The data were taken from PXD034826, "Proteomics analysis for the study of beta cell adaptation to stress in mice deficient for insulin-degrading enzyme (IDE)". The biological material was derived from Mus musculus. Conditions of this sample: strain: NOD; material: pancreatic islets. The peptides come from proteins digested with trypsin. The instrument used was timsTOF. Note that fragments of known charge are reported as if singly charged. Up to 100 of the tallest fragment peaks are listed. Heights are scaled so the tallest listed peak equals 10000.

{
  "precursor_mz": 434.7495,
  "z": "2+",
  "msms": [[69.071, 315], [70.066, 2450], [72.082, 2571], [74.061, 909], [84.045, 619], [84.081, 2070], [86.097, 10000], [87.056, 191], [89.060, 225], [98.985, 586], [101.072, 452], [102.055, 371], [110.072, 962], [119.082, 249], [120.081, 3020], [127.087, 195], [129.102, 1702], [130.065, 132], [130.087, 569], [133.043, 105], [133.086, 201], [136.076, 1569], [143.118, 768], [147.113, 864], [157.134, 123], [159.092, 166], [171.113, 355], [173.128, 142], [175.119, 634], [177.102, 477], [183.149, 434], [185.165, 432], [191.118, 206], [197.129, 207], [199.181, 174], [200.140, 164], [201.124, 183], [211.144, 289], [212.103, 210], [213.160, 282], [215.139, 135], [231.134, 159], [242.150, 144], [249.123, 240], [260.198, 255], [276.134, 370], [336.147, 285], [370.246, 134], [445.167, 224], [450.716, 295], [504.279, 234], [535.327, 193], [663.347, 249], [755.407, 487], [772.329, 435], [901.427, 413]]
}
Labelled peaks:
| m/z | ion |
|---|---|
| 147.113 | y1 +K |
| 260.198 | y2 +L |
| 535.327 | y4 +FQ |
| 755.407 | y6 +GY |
| 171.113 | b2 +LG |
| 129.102 | y1-18 |
| 130.087 | y1-17 |
| 370.246 | y3-18 |
| 143.118 | a2 |
| 242.150 | internal QL |
| 276.134 | internal FQ |
| 84.045 | Q-17 immonium |
| 84.081 | K-17 immonium |
| 86.097 | L/I immonium |
| 101.072 | Q immonium |
| 120.081 | F immonium |
| 136.076 | Y immonium |
Interpretation: LGYFQLK
Conf.: 80%
Neutral mass: 867.484 Da